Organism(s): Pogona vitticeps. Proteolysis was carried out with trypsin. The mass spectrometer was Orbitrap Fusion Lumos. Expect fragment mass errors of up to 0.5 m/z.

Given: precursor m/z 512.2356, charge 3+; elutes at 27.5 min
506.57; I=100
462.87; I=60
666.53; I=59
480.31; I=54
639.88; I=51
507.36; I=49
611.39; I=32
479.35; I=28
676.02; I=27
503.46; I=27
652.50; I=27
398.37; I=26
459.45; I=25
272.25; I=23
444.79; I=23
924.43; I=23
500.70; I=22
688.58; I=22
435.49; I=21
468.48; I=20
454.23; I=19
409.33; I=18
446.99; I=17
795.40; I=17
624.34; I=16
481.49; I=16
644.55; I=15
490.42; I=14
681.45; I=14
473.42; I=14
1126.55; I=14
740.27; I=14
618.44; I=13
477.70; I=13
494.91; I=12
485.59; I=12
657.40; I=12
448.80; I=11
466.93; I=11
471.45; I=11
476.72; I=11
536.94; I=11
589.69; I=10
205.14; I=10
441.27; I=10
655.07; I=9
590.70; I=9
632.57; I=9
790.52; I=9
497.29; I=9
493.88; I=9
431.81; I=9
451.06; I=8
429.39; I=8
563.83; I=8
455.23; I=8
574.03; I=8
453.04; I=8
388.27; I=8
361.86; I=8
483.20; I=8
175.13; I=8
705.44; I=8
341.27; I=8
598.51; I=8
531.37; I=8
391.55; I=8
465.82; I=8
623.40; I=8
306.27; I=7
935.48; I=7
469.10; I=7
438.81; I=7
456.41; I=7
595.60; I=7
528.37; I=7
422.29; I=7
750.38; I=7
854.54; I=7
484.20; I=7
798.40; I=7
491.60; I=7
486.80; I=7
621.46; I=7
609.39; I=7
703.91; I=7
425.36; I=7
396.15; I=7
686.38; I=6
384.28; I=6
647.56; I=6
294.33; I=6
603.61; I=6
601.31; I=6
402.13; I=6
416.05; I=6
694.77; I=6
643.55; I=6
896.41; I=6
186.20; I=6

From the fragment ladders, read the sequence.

The neutral mass of the precursor (m/z 512.2356, 3+) is 1533.685 Da.

y ladder, starting at 19.018 for water plus a proton, read from the C-terminus:
y1 175.13: +156.11 = R
y2 272.25: +97.12 = P
y3 409.33: +137.08 = H
y4 480.31: +70.98 = A
y5 611.39: +131.08 = M
y6 740.27: +128.88 = E
y7 854.54: +114.27 = N
Delta mass, final y ion to intact peptide (MH+): 680.15 = a stretch that the mass alone does not identify

b ladder, starting at 1.007 for a proton, read from the N-terminus:
b2 294.33: +293.32 = possibly H + R
b3 422.29: +127.96 = K/Q
b5 624.34: +202.05 = possibly A + M, or D + S, or T + T
b7 795.40: +171.06 = possibly G + N
b8 924.43: +129.03 = E
b10 1126.55: +202.12 = possibly A + M, or D + S, or T + T
Subtract the last b ion from the whole peptide (MH+, less water): 390.13 = a stretch that the mass alone does not identify

The complement of y 854.54 lies 56.82 from b 624.34: G

Sequence with mass gaps: <293.32>(K/Q)<202.05>GNEMAHPR.

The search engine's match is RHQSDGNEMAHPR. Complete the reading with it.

293.32 Da is RH, whose residues add up to 293.160.
202.05 Da is SD, whose residues add up to 202.059.
Calculated mass 1533.686 Da; observed 1533.685 Da.

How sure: 99%
Ion assignments:
| m/z | ion |
|---|---|
| 506.57 | precursor-H2O^3 |
| 462.87 | b8^2 |
| 480.31 | y4 |
| 611.39 | y5 |
| 398.37 | b7^2 |
| 272.25 | y2 |
| 924.43 | b8 |
| 409.33 | y3 |
| 795.40 | b7 |
| 624.34 | b5 |
| 481.49 | y4 13C |
| 1126.55 | b10 |
| 740.27 | y6 |
| 205.14 | y3^2 |
| 632.57 | b11^2 |
| 563.83 | b10^2 |
| 175.13 | y1 |
| 341.27 | b6^2 |
| 306.27 | y5^2 |
| 528.37 | b9^2 |
| 422.29 | b3 |
| 854.54 | y7 |
| 621.46 | y11^2 |
| 294.33 | b2 |